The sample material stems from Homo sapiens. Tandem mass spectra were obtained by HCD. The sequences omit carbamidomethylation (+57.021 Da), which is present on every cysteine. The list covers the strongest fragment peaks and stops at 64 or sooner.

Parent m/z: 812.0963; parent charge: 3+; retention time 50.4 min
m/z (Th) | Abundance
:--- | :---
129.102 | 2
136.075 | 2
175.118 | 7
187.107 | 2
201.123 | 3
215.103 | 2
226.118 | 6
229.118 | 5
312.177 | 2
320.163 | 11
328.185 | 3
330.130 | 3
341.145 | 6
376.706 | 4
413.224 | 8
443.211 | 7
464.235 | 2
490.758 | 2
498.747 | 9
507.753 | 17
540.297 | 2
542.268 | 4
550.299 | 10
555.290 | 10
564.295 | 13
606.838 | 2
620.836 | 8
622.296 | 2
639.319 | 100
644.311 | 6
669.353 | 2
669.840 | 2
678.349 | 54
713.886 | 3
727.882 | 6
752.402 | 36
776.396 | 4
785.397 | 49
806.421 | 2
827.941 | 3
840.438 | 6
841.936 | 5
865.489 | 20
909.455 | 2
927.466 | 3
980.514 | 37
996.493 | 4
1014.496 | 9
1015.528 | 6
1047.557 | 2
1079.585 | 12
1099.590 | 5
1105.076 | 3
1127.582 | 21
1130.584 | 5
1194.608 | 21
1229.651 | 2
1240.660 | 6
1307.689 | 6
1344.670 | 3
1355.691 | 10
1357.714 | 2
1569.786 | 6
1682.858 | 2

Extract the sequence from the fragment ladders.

Precursor at m/z 812.0963 and 3+, hence neutral mass 2433.267 Da.

y ladder (C-terminus first), start = water + proton (19.018):
y1 175.118: +156.100 = R
y2 312.177: +137.059 = H
y3 413.224: +101.047 = T
y4 542.268: +129.044 = E
y5 639.319: +97.051 = P
y6 752.402: +113.083 = L/I
y7 865.489: +113.087 = L/I
y8 980.514: +115.025 = D
y9 1079.585: +99.071 = V
y10 1194.608: +115.023 = D
y11 1307.689: +113.081 = L/I
From the last y ion up to MH+: 1126.59 = a gap of unknown composition

The b series is read from the N-terminus and starts from a proton (1.007):
b2 226.118: +225.111 = a gap, perhaps P + Q
b3 341.145: +115.027 = D
b5 644.311: +303.166 = a gap, perhaps F + R
b7 840.438: +196.127 = a gap, perhaps P + V
b8 927.466: +87.028 = S
b9 1014.496: +87.030 = S
b10 1127.582: +113.086 = L/I
b11 1240.660: +113.078 = L/I
b12 1355.691: +115.031 = D
b14 1569.786: +214.095 = a gap, perhaps D + V
b15 1682.858: +113.072 = L/I

From these steps alone: [225.111 Da]D[303.166 Da][196.127 Da]SSLLDVDLLPETHR. L stands for leucine or isoleucine, which have the same mass.

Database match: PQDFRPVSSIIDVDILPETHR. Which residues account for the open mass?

PQ accounts for the 225.111 gap (calc. 225.111).
FR accounts for the 303.166 gap (calc. 303.170).
PV accounts for the 196.127 gap (calc. 196.121).
Its calculated mass is 2433.265 Da, and the precursor gives 2433.267.

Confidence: 0.99
Peak identities:
175.12: y1
187.11: internal VS
201.12: internal SI
215.10: internal DV
226.12: b2
229.12: internal ID
312.18: y2
320.16: y5^2
328.19: internal IDV
330.13: internal DVD
341.15: b3
376.71: y6^2
413.22: y3
443.21: internal IDVD
464.24: b8^2
490.76: y8^2
498.75: b9-H2O^2
507.75: b9^2
540.30: y9^2
542.27: y4
555.29: b10-H2O^2
564.30: b10^2
620.84: b11^2
622.30: y5-NH3
639.32: y5
644.31: b5
669.84: b12-NH3^2
678.35: b12^2
727.88: b13^2
752.40: y6
776.40: b14-H2O^2
785.40: b14^2
806.42: precursor-NH3^3
840.44: b7
841.94: b15^2
865.49: y7
909.46: b8-H2O
927.47: b8
980.51: y8
996.49: b9-H2O
1014.50: b9
1079.59: y9
1099.59: a10
1105.08: y19^2
1127.58: b10
1130.58: b20^2
1194.61: y10
1240.66: b11
1307.69: y11
1355.69: b12
1569.79: b14
1682.86: b15